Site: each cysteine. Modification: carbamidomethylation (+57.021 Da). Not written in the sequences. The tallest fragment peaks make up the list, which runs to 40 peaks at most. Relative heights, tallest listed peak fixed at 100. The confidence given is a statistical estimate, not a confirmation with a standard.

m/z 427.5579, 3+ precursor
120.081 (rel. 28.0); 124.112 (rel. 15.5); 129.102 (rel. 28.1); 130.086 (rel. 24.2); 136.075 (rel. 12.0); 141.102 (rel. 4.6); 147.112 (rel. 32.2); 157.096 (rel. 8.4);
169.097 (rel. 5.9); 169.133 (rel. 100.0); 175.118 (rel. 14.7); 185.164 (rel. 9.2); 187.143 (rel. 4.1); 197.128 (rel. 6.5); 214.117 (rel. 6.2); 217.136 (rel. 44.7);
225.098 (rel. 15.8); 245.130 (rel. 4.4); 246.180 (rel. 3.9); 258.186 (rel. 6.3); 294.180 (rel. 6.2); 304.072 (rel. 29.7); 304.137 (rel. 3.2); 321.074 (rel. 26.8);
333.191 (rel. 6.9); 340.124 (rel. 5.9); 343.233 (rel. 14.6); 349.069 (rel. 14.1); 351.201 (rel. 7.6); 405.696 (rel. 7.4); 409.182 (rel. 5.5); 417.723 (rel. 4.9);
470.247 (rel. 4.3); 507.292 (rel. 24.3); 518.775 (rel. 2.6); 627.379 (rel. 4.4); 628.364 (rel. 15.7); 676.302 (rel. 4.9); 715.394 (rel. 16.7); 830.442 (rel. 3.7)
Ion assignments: y1 = 147.112, y2 = 246.180, y3 = 343.233, y6 = 628.364, y7 = 715.394, y9(2+) = 470.247, y10(2+) = 518.775, b2 = 245.130, y1-H2O = 129.102, y1-NH3 = 130.086, y8-H2O(2+) = 417.723, a2 = 217.136, int(PSHS) = 409.182
Interpretation: LMPSHSPSTPVK 0.99
Modified residues: none
Elemental formula: C56H93N15O17S
Calculated monoisotopic mass: 1279.6595 Da
Intensity explained: 35%
Bonds covered: 7 of 11
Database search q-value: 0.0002
Protein's organism: Mus musculus
Residues the ladder does not order: L1-M2, S4-H5, P7-T9

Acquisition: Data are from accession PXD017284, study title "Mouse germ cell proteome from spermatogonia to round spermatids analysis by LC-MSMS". Biological source: Mus musculus. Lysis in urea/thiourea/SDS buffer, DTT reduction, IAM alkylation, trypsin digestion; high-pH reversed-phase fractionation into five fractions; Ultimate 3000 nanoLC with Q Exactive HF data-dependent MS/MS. Experimental condition: material: male germ cells; fraction: fraction 4. Proteolysis was carried out with trypsin. The fragmentation method was HCD, and the measurements were made on Q Exactive HF.